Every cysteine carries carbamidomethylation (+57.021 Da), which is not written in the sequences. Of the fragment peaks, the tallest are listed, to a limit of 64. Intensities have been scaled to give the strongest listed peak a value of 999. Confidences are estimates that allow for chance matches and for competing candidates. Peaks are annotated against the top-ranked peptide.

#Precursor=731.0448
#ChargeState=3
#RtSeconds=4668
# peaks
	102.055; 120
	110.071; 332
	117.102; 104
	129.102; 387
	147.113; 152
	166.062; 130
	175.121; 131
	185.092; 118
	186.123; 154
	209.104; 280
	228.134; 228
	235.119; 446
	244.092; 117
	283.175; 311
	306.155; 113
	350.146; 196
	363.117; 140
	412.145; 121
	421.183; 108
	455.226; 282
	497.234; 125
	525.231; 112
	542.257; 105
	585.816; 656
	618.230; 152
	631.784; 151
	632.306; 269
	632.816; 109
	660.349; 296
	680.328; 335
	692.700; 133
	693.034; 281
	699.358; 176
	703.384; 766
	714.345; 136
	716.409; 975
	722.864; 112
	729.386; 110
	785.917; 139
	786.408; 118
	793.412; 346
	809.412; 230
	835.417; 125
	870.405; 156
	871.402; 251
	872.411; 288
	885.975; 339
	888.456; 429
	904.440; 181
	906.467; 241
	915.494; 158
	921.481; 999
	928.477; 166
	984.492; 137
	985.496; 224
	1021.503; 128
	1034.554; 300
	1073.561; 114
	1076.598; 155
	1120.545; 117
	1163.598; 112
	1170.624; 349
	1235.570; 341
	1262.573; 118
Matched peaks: {"y1+": 175.121, "y6+": 716.409, "y8+": 888.456, "y10+": 1073.561, "y11+": 1170.624, "y11++": 585.816, "y14++": 729.386, "y15++": 785.917, "y17++": 885.975, "y18++": 921.481, "y19+++": 660.349, "y20+++": 692.700, "b3+": 350.146, "b4+": 421.183, "b8+": 835.417, "b10+": 1021.503, "a2+": 185.092, "int(PGK)": 283.175, "int(PHA)": 306.155, "int(PGKGD)": 455.226, "imm. E": 102.055, "imm. H": 110.071, "y20+++ isotope": 693.034}
Peptide candidates:
#1 DPHASLLTGEPGKGDPLAYPR (near certain, 99%)
PTMs: none | Chemical formula: C97H151N27O31 | Calculated monoisotopic mass: 2190.1069 Da | Mass error: +2.6 ppm | Backbone bonds with an ion: 12 of 20 | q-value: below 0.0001
Probable second peptide in the scan: GAGNEIQLTDGM[Oxidation]LK (2+, m/z 731.86): y1+ 147.113, b6+ 542.257, y6+ 680.328, y7+ 793.412, y9+ 1034.554, y10+ 1163.598

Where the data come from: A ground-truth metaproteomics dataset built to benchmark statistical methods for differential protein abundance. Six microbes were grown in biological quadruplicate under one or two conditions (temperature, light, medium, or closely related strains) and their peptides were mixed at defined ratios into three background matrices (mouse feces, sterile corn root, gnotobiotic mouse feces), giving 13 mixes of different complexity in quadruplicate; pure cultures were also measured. Digestion of the proteins employed trypsin. MS instrument: Orbitrap Exploris 480 | fragmentation: HCD.